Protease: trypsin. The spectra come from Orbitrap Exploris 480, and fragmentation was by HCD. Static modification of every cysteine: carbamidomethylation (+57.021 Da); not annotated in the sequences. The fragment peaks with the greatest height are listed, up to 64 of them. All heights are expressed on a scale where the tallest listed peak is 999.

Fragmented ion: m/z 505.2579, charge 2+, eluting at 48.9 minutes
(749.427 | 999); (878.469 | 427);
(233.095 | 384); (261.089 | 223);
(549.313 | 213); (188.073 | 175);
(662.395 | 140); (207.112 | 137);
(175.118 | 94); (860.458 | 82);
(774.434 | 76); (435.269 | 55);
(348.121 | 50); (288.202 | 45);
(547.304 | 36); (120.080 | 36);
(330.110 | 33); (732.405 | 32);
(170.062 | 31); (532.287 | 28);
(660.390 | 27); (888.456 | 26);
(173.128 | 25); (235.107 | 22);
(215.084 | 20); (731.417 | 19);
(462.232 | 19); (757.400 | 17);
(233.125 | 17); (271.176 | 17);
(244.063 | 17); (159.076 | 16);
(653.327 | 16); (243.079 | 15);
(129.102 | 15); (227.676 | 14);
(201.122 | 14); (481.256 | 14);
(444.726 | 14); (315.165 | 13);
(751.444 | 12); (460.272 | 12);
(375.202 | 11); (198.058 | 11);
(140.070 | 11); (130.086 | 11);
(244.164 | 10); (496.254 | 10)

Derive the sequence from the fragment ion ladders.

For precursor m/z 505.2579 and charge 2+: neutral mass 1008.501 Da.

Starting from water plus a proton (19.018), the y series reads from the C-terminus:
y1 175.118: +156.100 = R
y2 288.202: +113.084 = L/I
y3 435.269: +147.067 = F
y4 549.313: +114.044 = N
y5 662.395: +113.082 = L/I
y6 749.427: +87.032 = S
y7 878.469: +129.042 = E
Last y ion to MH+: 131.04 = M

b series (read from the N-terminus; start 1.007, a proton):
b2 261.089: +260.082 = a gap that could be E + M
b3 348.121: +87.032 = S

The sequence assigned to this spectrum is MESLNFIR, and its computed mass is 1008.506 Da. The masses do not tell L from I, so that choice is not read from the ladders.

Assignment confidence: 99%
Ion assignments: 749.43 is y6, 878.47 is y7, 233.10 is a2, 261.09 is b2, 549.31 is y4, 662.40 is y5, 175.12 is y1, 860.46 is y7-H2O, 435.27 is y3, 348.12 is b3, 288.20 is y2, 120.08 is imm. F, 330.11 is b3-H2O, 732.41 is y6-NH3, 532.29 is y4-NH3, 173.13 is int. SL-CO, 731.42 is y6-H2O, 271.18 is y2-NH3, 243.08 is b2-H2O, 201.12 is int. SL, 315.17 is int. SLN, 375.20 is int. LNF, 496.25 is precursor-H2O++
Further peaks fit a co-eluting peptide: SFNLSALEK (2+, m/z 504.77): 235.11 is b2, 460.27 is y4, 462.23 is b4, 547.30 is y5, 660.39 is y6, 774.43 is y7